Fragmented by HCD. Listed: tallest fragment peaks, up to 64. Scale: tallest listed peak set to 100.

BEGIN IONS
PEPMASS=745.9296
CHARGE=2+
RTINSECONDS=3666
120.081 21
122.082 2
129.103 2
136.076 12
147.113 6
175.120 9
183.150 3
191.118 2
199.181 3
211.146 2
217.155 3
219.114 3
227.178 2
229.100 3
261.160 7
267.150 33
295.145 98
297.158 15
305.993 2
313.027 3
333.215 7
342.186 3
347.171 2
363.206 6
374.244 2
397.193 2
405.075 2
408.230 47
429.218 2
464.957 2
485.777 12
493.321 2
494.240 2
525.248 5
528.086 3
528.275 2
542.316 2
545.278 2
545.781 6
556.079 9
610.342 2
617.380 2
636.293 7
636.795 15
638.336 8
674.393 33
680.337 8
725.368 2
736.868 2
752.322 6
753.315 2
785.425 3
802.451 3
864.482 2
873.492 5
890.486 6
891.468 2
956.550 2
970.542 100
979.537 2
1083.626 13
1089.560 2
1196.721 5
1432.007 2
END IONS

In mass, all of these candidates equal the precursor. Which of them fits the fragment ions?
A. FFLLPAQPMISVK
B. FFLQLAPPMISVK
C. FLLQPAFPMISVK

Option A, FFLLPAQPMISVK. Matched b and y ions: 12 for A, 8 for B and 5 for C.

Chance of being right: 99%
Assigned peaks:
120.081: F immonium
129.103: y1-H2O
147.113: y1
183.150: LP-CO internal
199.181: LL-CO internal
211.146: LP internal
227.178: LL internal
229.100: PM internal
261.160: FL internal
267.150: a2
295.145: b2
297.158: PAQ internal
333.215: y3
342.186: PMI internal
374.244: FLL internal
408.230: b3
429.218: PMIS internal
485.777: y9²⁺
525.248: PAQPM internal
542.316: y10²⁺
638.336: PAQPMI internal
674.393: y6
785.425: y7-NH3
802.451: y7
873.492: y8
970.542: y9
1083.626: y10
1196.721: y11